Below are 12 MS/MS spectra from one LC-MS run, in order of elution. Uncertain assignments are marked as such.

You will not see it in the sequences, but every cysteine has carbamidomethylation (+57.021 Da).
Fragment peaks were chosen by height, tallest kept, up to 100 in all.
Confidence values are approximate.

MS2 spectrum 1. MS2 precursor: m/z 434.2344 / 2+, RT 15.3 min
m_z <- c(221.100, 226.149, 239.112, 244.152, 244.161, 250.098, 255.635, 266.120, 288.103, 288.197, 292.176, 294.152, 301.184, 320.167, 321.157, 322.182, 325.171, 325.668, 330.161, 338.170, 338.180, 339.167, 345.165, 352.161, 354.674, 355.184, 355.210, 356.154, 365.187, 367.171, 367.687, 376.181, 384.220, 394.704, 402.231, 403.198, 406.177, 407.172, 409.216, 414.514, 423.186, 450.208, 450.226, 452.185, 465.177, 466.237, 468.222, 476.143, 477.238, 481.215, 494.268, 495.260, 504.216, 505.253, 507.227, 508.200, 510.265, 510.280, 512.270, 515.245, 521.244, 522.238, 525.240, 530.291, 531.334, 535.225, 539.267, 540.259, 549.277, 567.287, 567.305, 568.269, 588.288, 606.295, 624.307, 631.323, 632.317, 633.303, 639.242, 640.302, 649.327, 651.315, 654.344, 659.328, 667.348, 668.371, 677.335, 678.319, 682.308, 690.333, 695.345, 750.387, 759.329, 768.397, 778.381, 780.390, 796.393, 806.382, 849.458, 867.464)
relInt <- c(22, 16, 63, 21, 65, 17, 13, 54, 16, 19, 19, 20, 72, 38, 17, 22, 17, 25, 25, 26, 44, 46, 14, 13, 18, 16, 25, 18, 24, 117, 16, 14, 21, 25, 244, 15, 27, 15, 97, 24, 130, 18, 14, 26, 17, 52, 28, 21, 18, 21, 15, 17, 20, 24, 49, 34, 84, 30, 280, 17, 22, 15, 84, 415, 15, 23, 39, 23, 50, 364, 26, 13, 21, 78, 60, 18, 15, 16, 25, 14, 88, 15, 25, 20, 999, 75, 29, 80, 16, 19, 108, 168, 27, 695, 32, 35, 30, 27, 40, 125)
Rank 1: VTHQTGPK (99%)
Fragment matches:
221.100  int TH-H2O
239.112  int TH
244.161  y_2
301.184  y_3
320.167  b_3-H2O
325.171  y_6-H2O^2
325.668  y_6-NH3^2
338.180  b_3
367.171  int THQ
384.220  y_4-H2O
402.231  y_4
466.237  b_4
530.291  y_5
549.277  b_5-H2O
567.287  b_5
606.295  b_6-H2O
624.307  b_6
667.348  y_6
750.387  y_7-H2O
768.397  y_7
867.464  p

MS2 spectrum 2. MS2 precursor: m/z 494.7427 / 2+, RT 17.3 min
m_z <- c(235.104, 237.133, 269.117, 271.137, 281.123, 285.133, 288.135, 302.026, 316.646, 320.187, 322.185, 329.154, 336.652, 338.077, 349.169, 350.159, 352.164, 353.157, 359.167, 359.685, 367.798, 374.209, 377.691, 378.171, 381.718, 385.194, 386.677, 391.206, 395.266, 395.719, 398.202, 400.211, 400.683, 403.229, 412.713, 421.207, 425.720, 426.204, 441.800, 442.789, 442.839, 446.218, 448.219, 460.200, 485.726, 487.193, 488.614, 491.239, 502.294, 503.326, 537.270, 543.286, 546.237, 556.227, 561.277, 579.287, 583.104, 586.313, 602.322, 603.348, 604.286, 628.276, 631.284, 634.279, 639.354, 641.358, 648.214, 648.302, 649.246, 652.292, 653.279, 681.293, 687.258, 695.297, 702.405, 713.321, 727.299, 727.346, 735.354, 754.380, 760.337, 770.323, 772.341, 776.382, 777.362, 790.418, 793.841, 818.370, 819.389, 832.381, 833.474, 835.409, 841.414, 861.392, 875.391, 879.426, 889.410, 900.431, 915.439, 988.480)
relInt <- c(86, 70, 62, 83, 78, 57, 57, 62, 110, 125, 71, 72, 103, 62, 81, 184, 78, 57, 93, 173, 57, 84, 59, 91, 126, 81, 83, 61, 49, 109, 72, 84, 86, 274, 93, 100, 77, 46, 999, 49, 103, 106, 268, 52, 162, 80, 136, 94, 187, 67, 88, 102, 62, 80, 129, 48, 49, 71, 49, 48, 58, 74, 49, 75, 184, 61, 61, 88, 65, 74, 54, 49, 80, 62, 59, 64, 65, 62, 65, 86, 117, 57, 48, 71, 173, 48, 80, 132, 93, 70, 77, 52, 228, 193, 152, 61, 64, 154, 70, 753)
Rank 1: FSDHVVER (70%)
Fragment matches:
235.104  b_2
320.187  y_5^2
377.691  y_6^2
403.229  y_3
421.207  y_7^2
487.193  b_4
502.294  y_4
639.354  y_5
754.380  y_6
841.414  y_7
988.480  p

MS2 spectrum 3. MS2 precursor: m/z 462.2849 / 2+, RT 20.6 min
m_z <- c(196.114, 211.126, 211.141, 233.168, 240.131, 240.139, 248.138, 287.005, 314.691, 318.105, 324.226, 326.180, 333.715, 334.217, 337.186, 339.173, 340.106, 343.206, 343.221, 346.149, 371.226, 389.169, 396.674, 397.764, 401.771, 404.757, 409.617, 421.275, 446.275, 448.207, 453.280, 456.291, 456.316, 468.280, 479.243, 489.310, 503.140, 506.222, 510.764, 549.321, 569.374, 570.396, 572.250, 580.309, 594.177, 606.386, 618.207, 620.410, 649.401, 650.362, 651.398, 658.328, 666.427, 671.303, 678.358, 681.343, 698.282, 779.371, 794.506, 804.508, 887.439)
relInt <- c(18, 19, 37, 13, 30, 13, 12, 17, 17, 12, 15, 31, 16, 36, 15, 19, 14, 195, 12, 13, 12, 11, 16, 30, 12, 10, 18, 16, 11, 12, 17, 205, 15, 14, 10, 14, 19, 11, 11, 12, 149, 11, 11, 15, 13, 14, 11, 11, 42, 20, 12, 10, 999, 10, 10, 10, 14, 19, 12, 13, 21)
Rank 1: EKPLLPAR (99%)
Fragment matches:
211.141  int PL
240.131  b_2-H2O
324.226  int PLL
326.180  y_3-NH3
333.715  y_6^2
337.186  b_3-H2O
343.206  y_3
397.764  y_7^2
453.280  p-H2O^2
456.291  y_4
468.280  b_4
569.374  y_5
649.401  y_6-NH3
666.427  y_6

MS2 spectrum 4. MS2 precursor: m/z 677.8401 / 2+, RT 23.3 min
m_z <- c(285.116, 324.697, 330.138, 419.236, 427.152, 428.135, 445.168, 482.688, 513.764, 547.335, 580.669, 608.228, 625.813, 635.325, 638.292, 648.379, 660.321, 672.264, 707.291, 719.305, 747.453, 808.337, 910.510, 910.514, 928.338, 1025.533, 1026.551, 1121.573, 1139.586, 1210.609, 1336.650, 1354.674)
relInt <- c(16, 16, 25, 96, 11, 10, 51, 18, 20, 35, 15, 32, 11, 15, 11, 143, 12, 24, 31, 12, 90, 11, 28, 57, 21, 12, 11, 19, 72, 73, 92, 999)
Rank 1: SGANDYVTKPFR (99%)
Fragment matches:
330.138  b_4
419.236  y_3
427.152  b_5-H2O
428.135  b_5-NH3
445.168  b_5
547.335  y_4
608.228  b_6
625.813  y_11-NH3^2
648.379  y_5
707.291  b_7
747.453  y_6
808.337  b_8
910.514  y_7
1025.533  y_8
1121.573  y_9-H2O
1139.586  y_9
1210.609  y_10
1354.674  p

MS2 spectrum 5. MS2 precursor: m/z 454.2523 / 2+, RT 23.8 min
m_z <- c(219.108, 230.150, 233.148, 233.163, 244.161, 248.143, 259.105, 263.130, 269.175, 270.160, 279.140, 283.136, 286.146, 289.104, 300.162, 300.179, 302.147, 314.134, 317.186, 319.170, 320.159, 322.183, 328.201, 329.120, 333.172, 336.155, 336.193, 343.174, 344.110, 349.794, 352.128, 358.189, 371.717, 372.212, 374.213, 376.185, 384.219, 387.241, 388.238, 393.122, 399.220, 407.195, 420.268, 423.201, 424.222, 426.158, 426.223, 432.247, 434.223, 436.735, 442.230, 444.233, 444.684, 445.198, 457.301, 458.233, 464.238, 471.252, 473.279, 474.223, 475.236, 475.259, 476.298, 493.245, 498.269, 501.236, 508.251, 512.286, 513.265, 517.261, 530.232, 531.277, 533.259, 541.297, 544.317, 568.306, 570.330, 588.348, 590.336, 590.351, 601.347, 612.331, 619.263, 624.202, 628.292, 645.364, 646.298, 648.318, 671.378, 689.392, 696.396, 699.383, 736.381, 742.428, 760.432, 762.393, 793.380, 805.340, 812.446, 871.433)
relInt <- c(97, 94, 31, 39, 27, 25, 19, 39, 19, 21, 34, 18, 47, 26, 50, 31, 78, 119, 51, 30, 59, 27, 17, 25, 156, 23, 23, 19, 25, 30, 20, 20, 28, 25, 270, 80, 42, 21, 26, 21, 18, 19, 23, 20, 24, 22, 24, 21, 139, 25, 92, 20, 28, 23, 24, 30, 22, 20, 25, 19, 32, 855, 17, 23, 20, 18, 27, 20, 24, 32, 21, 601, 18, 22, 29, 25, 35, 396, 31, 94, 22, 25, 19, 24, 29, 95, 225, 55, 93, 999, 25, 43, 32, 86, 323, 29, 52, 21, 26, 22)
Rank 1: FATLTGAAR (99%)
Fragment matches:
300.162  y_3-NH3
302.147  b_3-H2O
320.159  b_3
336.193  y_7-H2O^2
371.717  y_8-H2O^2
374.213  y_4
458.233  y_5-NH3
475.259  y_5
570.330  y_6-H2O
588.348  y_6
671.378  y_7-H2O
689.392  y_7
742.428  y_8-H2O
760.432  y_8

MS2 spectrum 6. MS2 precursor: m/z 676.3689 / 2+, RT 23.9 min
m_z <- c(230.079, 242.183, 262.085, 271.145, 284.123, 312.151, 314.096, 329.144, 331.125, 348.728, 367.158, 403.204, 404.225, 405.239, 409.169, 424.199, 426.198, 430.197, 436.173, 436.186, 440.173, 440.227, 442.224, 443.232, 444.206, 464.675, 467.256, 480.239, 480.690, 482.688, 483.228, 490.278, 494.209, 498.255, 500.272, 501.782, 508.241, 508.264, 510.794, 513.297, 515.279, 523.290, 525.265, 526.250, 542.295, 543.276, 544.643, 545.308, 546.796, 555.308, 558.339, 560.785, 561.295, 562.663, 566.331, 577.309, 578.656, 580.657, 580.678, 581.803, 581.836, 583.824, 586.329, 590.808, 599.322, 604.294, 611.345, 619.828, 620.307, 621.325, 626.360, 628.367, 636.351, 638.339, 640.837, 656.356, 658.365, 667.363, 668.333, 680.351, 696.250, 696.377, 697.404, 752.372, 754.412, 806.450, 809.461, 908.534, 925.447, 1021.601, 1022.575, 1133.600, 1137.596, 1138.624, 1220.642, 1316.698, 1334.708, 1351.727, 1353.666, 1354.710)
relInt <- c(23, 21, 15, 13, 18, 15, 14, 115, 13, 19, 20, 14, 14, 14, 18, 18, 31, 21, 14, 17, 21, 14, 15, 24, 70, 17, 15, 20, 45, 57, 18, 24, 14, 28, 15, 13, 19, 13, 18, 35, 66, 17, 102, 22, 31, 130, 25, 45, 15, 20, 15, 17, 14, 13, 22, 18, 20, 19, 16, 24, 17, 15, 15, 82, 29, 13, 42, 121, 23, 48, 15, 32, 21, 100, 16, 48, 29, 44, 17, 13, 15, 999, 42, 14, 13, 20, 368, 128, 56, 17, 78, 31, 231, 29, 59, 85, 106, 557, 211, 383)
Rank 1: LTN(deam)NVLPSTVHR (98%)
Fragment matches:
312.151  b_3-H2O
329.144  int N(deam)NV
331.125  int TN(deam)N
405.239  y_7^2
426.198  b_4-H2O
444.206  b_4
515.279  a_5
525.265  b_5-H2O
526.250  b_5-NH3
543.276  b_5
560.785  y_10-NH3^2
599.322  y_5
619.828  y_11^2
628.367  a_6
638.339  b_6-H2O
656.356  b_6
667.363  p-H2O^2
696.377  y_6
809.461  y_7
908.534  y_8
1022.575  y_9
1137.596  y_10
1220.642  y_11-H2O
1351.727  p

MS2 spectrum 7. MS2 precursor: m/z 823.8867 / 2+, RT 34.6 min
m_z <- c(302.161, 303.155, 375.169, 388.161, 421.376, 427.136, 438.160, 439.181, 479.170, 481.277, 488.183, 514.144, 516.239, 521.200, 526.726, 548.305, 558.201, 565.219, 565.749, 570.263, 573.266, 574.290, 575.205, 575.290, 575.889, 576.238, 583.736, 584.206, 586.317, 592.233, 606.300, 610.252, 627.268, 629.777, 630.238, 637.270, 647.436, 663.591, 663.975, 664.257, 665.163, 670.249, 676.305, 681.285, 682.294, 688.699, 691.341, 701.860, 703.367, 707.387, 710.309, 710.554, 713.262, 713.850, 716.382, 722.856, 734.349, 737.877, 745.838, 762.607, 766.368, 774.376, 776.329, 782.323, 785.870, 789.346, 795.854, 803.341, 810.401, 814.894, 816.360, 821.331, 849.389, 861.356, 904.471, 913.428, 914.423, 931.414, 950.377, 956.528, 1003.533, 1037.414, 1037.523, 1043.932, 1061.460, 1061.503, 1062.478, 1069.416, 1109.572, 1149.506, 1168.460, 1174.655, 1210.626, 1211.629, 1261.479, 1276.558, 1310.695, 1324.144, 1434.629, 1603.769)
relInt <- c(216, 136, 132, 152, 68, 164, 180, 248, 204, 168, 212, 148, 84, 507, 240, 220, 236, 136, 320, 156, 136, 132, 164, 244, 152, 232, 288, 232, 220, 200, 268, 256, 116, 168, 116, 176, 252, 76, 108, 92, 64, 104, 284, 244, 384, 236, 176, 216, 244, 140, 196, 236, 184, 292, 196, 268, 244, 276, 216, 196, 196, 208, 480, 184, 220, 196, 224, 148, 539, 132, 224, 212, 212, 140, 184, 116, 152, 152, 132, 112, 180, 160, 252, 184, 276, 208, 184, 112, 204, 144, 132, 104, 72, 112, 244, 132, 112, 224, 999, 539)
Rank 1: IVASQSPDDPWFER (70%)
Fragment matches:
481.277  b_5-H2O
565.749  y_9-H2O^2
586.317  b_6
629.777  y_10-H2O^2
682.294  y_11^2
734.349  y_5
814.894  p-H2O^2
849.389  y_6
913.428  b_9
1061.460  y_8
1276.558  y_10
1434.629  y_12

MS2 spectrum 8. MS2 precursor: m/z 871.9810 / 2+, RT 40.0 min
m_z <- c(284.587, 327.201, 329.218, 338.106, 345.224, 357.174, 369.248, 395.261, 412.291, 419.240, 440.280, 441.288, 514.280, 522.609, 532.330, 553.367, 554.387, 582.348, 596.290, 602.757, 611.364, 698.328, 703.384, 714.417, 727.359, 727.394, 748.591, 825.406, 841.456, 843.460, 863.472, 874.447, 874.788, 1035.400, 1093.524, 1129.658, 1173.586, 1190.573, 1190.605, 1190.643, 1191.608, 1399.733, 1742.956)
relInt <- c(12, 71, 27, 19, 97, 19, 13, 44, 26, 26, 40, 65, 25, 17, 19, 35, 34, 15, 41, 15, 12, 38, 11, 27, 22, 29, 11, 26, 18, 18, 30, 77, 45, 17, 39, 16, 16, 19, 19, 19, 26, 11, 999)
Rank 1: AALALLPDHGPVAGDLGR (60%)
Fragment matches:
327.201  b_4
345.224  y_3
412.291  a_5
440.280  b_5
553.367  b_6
841.456  y_9
863.472  p-NH3^2
1093.524  y_11
1173.586  y_12-NH3
1190.605  y_12
1191.608  y_12 13C
1399.733  y_14-NH3
1742.956  p

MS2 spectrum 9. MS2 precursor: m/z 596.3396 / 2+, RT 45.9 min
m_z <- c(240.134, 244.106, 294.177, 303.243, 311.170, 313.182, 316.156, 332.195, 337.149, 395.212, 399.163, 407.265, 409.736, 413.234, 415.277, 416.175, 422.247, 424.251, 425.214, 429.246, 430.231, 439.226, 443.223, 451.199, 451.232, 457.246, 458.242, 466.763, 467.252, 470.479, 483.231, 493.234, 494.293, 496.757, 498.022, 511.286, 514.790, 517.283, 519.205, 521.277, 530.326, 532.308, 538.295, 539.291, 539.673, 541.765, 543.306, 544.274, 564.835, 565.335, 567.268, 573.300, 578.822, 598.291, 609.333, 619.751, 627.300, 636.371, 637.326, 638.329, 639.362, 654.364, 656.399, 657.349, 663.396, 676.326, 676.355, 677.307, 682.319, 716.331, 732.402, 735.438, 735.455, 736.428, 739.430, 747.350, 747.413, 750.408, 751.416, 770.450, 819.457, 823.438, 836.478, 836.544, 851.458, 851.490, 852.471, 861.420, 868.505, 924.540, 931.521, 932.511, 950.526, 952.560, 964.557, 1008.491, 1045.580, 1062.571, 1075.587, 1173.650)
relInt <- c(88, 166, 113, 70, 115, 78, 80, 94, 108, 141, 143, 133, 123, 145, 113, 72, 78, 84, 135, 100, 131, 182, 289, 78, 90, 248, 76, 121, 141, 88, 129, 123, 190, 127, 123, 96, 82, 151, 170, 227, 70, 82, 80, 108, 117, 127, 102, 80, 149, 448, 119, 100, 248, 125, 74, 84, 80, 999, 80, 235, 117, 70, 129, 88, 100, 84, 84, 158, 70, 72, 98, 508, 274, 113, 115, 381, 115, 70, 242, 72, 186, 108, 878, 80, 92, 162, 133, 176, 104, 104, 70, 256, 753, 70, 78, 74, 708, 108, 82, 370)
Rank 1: GAINTVAASLFK (99%)
Fragment matches:
294.177  y_2
407.265  y_3
409.736  y_8-H2O^2
429.246  a_5
439.226  b_5-H2O
457.246  b_5
466.763  y_9-H2O^2
467.252  y_9-NH3^2
494.293  y_4
532.308  y_10^2
538.295  b_6-H2O
539.291  b_6-NH3
565.335  y_5
609.333  b_7-H2O
636.371  y_6
735.438  y_7
819.457  y_8-NH3
836.478  y_8
932.511  y_9-H2O
950.526  y_9
1045.580  b_11

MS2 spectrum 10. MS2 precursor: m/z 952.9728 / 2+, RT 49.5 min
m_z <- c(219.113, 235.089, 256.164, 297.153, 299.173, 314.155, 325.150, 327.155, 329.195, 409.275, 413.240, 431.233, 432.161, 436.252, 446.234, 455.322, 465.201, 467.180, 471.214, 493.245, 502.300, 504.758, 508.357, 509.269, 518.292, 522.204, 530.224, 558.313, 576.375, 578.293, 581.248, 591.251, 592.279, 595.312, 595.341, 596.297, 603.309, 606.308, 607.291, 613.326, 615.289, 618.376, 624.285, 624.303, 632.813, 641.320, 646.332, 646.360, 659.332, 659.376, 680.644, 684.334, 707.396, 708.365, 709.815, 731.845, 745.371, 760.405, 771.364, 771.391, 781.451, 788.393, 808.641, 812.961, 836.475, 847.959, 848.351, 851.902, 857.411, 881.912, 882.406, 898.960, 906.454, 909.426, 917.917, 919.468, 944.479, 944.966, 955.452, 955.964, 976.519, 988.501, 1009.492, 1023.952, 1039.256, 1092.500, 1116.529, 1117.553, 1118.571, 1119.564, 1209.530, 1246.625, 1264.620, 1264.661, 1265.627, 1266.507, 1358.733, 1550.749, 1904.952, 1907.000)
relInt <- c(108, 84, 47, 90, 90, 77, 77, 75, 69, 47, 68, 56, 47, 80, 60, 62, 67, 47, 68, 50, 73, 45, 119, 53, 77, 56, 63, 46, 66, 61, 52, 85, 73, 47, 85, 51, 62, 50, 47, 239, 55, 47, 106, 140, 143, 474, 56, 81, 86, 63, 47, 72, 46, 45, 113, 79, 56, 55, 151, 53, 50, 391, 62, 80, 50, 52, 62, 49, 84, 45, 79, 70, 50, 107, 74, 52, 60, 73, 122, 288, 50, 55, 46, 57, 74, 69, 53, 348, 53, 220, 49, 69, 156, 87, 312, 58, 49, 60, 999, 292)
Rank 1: ANLGDGIFPTPDYLAAGGR (80%)
Fragment matches:
256.164  int LAA
299.173  b_3
431.233  y_5
471.214  b_5
613.326  a_7
624.303  b_7-NH3
632.813  y_12^2
641.320  b_7
771.364  b_8-NH3
788.393  b_8
851.902  y_17-NH3^2
919.468  y_9
944.479  p-NH3^2
1117.553  y_11
1246.625  y_12-H2O
1264.620  y_12

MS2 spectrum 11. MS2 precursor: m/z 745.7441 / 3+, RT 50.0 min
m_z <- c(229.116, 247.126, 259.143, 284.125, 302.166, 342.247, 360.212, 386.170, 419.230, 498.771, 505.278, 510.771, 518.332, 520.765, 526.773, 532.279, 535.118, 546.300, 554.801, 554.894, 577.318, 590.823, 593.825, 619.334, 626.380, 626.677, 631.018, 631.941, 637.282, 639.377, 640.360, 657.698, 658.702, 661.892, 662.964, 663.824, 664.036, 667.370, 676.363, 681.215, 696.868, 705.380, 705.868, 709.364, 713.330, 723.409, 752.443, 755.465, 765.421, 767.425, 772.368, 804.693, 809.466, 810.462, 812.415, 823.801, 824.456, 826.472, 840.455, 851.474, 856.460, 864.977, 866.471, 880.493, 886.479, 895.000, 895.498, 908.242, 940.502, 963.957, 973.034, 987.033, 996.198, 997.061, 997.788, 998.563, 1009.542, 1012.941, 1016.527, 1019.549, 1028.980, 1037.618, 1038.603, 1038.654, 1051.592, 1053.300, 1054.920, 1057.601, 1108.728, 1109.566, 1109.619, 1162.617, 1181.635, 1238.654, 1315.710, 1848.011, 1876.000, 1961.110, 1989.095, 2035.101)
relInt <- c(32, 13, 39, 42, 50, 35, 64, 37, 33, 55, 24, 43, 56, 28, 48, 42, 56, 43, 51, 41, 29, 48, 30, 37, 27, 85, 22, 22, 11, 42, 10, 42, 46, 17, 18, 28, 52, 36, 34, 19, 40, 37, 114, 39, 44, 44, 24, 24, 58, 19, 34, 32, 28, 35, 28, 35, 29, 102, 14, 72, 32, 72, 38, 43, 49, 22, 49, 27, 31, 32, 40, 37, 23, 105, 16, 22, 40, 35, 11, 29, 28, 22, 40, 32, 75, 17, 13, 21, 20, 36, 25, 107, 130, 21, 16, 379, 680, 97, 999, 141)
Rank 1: TVTVRPATPADAGLIHQFILD (45%)
Fragment matches:
229.116  y_2-H2O
247.126  y_2
284.125  int PAD
302.166  b_3
360.212  y_3
546.300  b_11-H2O^2
554.801  y_10-H2O^2
590.823  b_12^2
619.334  b_13^2
667.370  b_14-NH3^2
696.868  y_13-NH3^2
705.380  y_13^2
723.409  b_15-H2O^2
809.466  b_8-NH3
826.472  b_8
856.460  b_17-NH3^2
864.977  b_17^2
998.563  y_8
1009.542  y_19-NH3^2
1051.592  b_20^2
1109.619  y_10-NH3
1162.617  b_12-H2O
1848.011  a_18
1876.000  b_18
1989.095  b_19
2035.101  y_19

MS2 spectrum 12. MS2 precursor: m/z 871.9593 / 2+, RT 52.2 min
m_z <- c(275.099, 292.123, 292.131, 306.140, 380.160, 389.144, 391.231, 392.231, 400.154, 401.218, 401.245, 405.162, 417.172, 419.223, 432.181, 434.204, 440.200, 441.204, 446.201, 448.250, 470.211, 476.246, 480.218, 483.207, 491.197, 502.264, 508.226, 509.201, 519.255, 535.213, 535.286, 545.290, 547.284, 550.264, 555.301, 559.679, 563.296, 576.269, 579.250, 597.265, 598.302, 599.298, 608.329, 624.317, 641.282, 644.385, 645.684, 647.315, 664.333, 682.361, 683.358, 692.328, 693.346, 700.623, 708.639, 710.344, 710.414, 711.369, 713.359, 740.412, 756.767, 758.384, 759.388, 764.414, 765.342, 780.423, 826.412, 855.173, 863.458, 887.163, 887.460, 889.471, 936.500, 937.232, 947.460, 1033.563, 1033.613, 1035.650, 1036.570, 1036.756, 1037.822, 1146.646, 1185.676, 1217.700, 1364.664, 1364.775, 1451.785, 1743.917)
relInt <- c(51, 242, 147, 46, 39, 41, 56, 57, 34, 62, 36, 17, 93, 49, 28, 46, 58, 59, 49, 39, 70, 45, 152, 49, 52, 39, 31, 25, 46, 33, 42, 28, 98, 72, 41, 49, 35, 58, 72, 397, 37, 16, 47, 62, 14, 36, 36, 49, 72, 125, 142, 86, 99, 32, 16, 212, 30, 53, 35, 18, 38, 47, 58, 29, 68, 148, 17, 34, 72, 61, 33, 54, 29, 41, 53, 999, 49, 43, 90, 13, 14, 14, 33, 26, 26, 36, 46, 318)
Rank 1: YQSFAIPGVASTFNLK (90%)
Fragment matches:
275.099  b_2-NH3
292.131  b_2
434.204  int QSFA
476.246  int TFNL
508.226  b_4-H2O
509.201  b_4-NH3
579.250  b_5-H2O
597.265  b_5
692.328  b_6-H2O
710.344  b_6
780.423  y_7
863.458  p-NH3^2
936.500  y_9
1033.563  y_10
1146.646  y_11
1217.700  y_12
1364.775  y_13
1451.785  y_14

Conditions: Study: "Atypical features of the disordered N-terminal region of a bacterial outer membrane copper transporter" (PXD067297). The analysed material came from Caulobacter vibrioides NA1000. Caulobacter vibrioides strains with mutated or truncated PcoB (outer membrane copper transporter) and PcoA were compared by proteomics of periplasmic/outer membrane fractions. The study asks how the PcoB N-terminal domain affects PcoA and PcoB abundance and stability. Proteins were cut into peptides with trypsin. Spectra were acquired on timsTOF Pro.